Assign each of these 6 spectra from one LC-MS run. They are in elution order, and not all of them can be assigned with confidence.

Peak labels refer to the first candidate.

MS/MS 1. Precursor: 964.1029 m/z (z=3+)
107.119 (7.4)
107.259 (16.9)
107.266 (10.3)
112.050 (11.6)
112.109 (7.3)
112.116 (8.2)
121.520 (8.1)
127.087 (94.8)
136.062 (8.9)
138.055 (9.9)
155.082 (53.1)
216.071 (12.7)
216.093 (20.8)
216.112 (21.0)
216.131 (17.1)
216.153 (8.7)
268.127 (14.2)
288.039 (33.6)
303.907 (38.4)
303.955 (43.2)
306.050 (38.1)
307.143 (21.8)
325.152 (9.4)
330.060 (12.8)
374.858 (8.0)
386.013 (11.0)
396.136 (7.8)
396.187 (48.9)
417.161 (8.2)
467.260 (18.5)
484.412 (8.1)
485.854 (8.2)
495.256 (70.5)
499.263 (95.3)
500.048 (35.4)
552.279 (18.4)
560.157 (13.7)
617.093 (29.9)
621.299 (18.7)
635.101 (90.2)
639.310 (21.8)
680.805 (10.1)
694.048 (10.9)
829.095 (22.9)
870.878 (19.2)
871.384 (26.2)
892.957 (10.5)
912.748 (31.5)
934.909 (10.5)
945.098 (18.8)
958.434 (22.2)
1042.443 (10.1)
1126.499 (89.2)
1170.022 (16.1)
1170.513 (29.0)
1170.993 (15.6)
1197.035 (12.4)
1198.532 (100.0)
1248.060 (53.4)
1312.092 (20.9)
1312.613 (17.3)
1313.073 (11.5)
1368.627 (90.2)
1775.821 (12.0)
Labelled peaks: 127.087 -> a2 | 155.082 -> b2 | 268.127 -> b3 | 307.143 -> b4-H2O | 325.152 -> b4 | 396.187 -> b5 | 467.260 -> a6 | 495.256 -> b6 | 499.263 -> y5 | 552.279 -> b7 | 621.299 -> b8-H2O | 639.310 -> b8 | 870.878 -> y18++ | 871.384 -> y9 | 912.748 -> y30+++ | 934.909 -> y20++ | 945.098 -> y31+++ | 958.434 -> prec-NH3+++ | 1042.443 -> y11 | 1126.499 -> y24++ | 1170.022 -> y25++ | 1198.532 -> y26++ | 1248.060 -> y27++ | 1312.092 -> y29++ | 1368.627 -> y30++
Match: GPP(ox)GAVGSP(ox)GVNGAP(ox)GEAGRDGNP(ox)GSDGPP(ox)GR
Probability correct: 0.35
Competing matches: anything else (0.65)

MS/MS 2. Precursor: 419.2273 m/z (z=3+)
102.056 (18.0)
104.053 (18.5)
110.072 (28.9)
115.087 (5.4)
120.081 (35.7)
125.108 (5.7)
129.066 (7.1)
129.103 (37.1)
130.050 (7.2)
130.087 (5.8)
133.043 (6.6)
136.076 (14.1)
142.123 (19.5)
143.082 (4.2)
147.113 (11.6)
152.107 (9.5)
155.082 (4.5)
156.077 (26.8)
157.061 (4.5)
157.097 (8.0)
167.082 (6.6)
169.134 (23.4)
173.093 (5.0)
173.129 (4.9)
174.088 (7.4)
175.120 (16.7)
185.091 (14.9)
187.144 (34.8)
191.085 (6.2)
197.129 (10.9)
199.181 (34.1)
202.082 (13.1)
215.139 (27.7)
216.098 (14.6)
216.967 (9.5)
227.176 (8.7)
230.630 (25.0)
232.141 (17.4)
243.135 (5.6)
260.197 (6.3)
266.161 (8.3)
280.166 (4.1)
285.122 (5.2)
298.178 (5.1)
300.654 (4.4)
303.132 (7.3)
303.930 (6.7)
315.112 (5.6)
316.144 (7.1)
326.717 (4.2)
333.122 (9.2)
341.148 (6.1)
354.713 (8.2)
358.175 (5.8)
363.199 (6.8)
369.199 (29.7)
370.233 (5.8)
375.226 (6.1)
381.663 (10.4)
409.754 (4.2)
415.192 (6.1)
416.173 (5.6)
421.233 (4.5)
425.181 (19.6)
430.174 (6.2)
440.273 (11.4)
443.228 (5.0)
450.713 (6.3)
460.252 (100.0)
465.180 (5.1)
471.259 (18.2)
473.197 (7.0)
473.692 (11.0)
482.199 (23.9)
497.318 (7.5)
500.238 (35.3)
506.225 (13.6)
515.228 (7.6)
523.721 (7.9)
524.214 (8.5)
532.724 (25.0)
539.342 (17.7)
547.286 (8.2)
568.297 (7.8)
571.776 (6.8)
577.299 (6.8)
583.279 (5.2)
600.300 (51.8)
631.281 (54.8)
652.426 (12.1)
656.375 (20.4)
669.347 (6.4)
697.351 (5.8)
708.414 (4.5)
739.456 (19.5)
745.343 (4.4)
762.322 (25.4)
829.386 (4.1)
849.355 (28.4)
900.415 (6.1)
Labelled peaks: 102.056 -> immonium E | 175.120 -> y1 | 230.630 -> y4++ | 280.166 -> y5++ | 300.654 -> b5++ | 341.148 -> b3-NH3 | 358.175 -> b3 | 363.199 -> y3 | 443.228 -> y4-NH3 | 460.252 -> y4 | 471.259 -> b4 | 583.279 -> b5-NH3 | 600.300 -> b5 | 656.375 -> y6 | 697.351 -> b6
Match: KN(deam)NLEPVPSTR
Probability correct: 0.60
Competing matches: KNN(deam)LEPVPSTR (0.40)
The peaks do not settle the modification site.

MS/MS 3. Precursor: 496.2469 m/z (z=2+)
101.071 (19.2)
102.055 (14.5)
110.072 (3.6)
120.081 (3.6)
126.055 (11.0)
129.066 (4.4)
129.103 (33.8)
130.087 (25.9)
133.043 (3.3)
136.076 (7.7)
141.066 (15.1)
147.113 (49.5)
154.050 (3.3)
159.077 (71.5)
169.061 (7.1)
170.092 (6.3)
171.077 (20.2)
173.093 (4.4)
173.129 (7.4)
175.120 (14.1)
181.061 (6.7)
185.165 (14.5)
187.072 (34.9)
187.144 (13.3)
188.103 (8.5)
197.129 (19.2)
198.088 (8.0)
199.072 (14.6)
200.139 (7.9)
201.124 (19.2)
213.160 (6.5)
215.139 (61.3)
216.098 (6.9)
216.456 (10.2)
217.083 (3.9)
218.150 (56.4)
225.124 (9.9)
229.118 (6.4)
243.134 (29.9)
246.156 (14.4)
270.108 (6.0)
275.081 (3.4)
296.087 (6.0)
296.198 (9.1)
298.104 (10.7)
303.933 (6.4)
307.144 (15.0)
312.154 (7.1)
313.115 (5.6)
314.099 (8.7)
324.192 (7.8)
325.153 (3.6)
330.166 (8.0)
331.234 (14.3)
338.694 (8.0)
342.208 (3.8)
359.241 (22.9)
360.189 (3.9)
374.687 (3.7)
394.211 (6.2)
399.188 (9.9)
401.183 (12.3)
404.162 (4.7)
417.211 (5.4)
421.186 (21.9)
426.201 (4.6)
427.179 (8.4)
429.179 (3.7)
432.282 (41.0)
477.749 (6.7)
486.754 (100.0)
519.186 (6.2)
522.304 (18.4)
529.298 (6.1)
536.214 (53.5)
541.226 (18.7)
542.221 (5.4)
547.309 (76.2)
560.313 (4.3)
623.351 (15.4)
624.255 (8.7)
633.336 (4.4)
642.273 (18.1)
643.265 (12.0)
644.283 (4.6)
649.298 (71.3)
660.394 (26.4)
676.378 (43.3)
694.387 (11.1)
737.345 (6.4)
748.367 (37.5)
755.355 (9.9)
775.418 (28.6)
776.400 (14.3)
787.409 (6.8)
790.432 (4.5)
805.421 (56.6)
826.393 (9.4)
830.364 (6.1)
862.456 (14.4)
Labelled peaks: 136.076 -> immonium Y | 159.077 -> a2 | 169.061 -> b2-H2O | 175.120 -> y1 | 187.072 -> b2 | 246.156 -> y2 | 270.108 -> a3 | 298.104 -> b3 | 338.694 -> y6-H2O++ | 359.241 -> y3 | 394.211 -> y7-H2O++ | 522.304 -> y4 | 623.351 -> y5 | 676.378 -> y6-H2O | 694.387 -> y6 | 787.409 -> y7-H2O | 805.421 -> y7
Match: DAE(-h2o)ATYLAR
Probability correct: 0.70
Competing matches: DAEAT(-h2o)YLAR (0.10); anything else (0.20)
The peaks do not settle the modification site.

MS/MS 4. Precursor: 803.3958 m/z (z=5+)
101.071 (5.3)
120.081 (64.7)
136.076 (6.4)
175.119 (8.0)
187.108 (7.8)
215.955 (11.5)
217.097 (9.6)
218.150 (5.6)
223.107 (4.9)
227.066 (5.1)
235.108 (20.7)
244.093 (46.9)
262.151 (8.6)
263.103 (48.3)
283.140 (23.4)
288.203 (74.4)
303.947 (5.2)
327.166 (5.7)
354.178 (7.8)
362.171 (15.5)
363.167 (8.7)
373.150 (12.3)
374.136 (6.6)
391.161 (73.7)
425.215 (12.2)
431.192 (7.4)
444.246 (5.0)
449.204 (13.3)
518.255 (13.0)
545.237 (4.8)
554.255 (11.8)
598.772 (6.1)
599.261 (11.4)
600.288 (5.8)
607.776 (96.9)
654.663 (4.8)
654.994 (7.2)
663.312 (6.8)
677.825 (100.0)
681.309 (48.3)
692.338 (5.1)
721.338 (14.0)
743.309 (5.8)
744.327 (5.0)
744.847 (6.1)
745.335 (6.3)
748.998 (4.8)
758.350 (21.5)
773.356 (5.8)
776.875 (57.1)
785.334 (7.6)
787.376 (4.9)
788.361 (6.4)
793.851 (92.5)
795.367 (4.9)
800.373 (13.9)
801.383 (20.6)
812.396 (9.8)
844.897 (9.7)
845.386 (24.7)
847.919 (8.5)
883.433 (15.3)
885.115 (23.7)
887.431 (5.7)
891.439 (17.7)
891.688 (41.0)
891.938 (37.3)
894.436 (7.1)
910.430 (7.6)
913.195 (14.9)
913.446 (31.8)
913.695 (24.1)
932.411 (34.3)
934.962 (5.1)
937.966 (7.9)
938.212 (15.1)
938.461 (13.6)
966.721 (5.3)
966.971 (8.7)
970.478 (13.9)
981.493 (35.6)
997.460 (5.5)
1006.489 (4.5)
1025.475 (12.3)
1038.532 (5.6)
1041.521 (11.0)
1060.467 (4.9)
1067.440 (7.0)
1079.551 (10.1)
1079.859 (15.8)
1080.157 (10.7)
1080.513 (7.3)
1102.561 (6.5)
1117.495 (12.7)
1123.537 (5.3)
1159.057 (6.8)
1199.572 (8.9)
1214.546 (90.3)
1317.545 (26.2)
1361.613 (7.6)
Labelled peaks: 101.071 -> immonium Q | 120.081 -> immonium F | 218.150 -> y2 | 235.108 -> a2 | 263.103 -> b2 | 283.140 -> int(PGQ) | 327.166 -> int(PSAA) | 354.178 -> int(APGQ) | 362.171 -> b3 | 431.192 -> b4-H2O | 444.246 -> y4 | 449.204 -> b4 | 518.255 -> y15+++ | 600.288 -> y11++ | 654.663 -> y20+++ | 654.994 -> y20+++ M+1 | 758.350 -> y7 | 776.875 -> y15++ | 812.396 -> y16++ | 847.919 -> y17++ | 883.433 -> y18++ | 885.115 -> y27+++ | 970.478 -> b30+++ | 981.493 -> y20++ | 1025.475 -> b20++ | 1123.537 -> b22++ | 1159.057 -> b23++ | 1199.572 -> y11
Match: FDVSPSAAPENKDPSEHGALPVAAAPGQAPDKTPGC(cam)PEAK picked at isotope +2
Probability correct: 0.90

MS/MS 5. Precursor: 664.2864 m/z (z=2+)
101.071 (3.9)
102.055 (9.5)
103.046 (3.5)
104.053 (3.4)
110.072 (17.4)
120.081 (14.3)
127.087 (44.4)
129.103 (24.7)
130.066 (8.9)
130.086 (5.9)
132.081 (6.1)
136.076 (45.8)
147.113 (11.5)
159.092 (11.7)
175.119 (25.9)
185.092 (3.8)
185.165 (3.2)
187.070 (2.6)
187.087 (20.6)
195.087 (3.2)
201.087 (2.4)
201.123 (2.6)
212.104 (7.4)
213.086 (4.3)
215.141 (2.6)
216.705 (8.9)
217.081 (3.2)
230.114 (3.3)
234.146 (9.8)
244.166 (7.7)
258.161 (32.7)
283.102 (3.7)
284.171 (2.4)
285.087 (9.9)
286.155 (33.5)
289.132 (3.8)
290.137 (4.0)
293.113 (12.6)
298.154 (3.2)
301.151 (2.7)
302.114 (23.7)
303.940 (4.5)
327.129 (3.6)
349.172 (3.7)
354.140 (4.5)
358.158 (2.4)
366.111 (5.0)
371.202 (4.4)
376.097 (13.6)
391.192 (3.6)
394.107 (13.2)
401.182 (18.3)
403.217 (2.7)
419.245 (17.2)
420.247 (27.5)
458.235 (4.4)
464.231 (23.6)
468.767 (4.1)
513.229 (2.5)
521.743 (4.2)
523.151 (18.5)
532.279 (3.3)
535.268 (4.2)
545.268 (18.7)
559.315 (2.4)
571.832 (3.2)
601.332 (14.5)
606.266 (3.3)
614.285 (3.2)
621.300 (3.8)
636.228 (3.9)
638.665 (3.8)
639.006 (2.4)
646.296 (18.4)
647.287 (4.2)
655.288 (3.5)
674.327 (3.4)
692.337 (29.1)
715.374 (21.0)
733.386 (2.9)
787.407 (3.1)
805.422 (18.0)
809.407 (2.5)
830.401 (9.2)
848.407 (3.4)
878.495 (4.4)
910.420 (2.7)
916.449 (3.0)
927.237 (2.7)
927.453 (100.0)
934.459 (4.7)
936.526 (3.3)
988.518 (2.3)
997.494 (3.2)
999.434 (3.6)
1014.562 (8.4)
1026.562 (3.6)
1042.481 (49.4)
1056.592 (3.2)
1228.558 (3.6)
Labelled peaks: 102.055 -> immonium E | 110.072 -> immonium H | 120.081 -> immonium F | 129.103 -> y1-H2O | 130.086 -> y1-NH3 | 136.076 -> immonium Y | 147.113 -> y1 | 234.146 -> y2 | 366.111 -> a3 | 371.202 -> y3 | 376.097 -> b3-H2O | 394.107 -> b3 | 403.217 -> y7++ | 458.235 -> y4 | 523.151 -> b4 | 545.268 -> y5 | 636.228 -> b5 | 655.288 -> prec-H2O++ | 674.327 -> y6-H2O | 692.337 -> y6 | 787.407 -> y7-H2O | 805.422 -> y7 | 916.449 -> y8-H2O | 934.459 -> y8
Match: C(pyrocam)SYELFSSHSK
Probability correct: 0.70
Competing matches: anything else (0.30)

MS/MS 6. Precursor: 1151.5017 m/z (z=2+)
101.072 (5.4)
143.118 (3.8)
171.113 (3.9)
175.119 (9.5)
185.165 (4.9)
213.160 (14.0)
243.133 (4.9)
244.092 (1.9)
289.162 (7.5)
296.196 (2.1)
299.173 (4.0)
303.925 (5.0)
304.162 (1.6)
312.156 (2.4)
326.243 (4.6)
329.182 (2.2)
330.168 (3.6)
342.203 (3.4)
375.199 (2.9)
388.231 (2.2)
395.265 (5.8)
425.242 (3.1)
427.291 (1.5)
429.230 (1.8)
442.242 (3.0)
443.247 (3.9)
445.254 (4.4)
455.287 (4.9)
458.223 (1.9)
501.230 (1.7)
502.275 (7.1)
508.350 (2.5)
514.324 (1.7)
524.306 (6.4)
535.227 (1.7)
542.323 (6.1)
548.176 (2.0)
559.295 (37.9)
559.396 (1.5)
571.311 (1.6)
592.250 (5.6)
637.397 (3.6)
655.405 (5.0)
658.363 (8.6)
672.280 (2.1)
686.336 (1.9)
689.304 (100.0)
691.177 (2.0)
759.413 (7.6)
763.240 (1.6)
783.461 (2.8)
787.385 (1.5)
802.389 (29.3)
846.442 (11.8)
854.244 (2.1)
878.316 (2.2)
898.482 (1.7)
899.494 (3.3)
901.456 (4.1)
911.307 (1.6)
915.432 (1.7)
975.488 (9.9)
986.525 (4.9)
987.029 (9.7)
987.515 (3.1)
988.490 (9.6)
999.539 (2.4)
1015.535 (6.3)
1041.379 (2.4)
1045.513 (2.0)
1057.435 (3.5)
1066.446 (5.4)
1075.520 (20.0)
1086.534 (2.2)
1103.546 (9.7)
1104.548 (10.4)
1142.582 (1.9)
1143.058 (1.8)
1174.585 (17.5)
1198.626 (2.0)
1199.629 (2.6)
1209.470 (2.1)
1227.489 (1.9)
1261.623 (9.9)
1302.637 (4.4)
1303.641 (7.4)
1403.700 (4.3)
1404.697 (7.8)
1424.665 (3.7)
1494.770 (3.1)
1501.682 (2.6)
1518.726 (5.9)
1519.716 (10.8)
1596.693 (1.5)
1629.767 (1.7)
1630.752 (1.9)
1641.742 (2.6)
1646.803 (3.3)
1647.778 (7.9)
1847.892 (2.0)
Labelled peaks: 101.072 -> immonium Q | 143.118 -> a2 | 171.113 -> b2 | 175.119 -> y1 | 185.165 -> int(VL-CO) | 213.160 -> int(VL) | 244.092 -> int(QN(deam)) | 299.173 -> b3 | 304.162 -> y2 | 375.199 -> y3 | 501.230 -> b5 | 535.227 -> y4 | 592.250 -> y5 | 672.280 -> y6-NH3 | 689.304 -> y6 | 802.389 -> y7 | 878.316 -> b8 | 901.456 -> y8 | 988.490 -> y9 | 1041.379 -> b9 | 1057.435 -> y19-H2O++ | 1066.446 -> y19++ | 1075.520 -> y10 | 1174.585 -> y11 | 1209.470 -> b11-H2O | 1227.489 -> b11 | 1261.623 -> y12 | 1641.742 -> y15
Match: AVQN(deam)SC(cam)GC(cam)YSVSSVLPGC(cam)AER
Probability correct: 0.98

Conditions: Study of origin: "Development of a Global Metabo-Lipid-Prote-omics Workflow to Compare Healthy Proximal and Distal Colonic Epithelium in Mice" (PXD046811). Origin (species): Mus musculus. Sample details: genotype: wild type; health: healthy. Digestion protease: trypsin. These are HCD spectra acquired on Q Exactive HF-X.